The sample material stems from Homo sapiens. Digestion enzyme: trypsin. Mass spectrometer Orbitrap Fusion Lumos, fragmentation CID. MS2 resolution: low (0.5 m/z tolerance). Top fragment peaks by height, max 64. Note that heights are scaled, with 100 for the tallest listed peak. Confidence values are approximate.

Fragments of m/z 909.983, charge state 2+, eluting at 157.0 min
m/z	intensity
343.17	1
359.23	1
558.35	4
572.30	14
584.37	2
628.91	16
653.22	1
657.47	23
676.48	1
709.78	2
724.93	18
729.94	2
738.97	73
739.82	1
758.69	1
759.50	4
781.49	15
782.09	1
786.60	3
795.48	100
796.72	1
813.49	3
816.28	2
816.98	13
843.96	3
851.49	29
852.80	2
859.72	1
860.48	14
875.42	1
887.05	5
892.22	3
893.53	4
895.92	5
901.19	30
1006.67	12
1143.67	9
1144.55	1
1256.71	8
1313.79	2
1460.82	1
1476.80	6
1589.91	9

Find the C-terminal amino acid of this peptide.
Residue: asparagine (N).

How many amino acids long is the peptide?
A total of 14 residues.

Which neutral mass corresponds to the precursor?
Computed: 1817.951 Da. Method: (m/z − 1.00728) × 2.

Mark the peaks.
b1 = 359.23; b3 = 558.35; b9++ = 628.91; b10++ = 657.47; y6 = 676.48; b11++ = 738.97; b12-H2O++ = 786.60; b12++ = 795.48; y7 = 813.49; b13++ = 843.96; b6 = 893.53; p-H2O++ = 901.19; b7 = 1006.67; b8 = 1143.67; b8 isotope = 1144.55; b9 = 1256.71; b10 = 1313.79; b11 = 1476.80; b12 = 1589.91

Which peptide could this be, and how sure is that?
1. (tmt)-EAQTSFLHLGYLPN | almost certain, 99%

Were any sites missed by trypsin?
None present.

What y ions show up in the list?
y6 and y7.

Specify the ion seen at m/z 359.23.
m/z 359.23 is labelled b1, which refers to the first residue (E), charge 1+.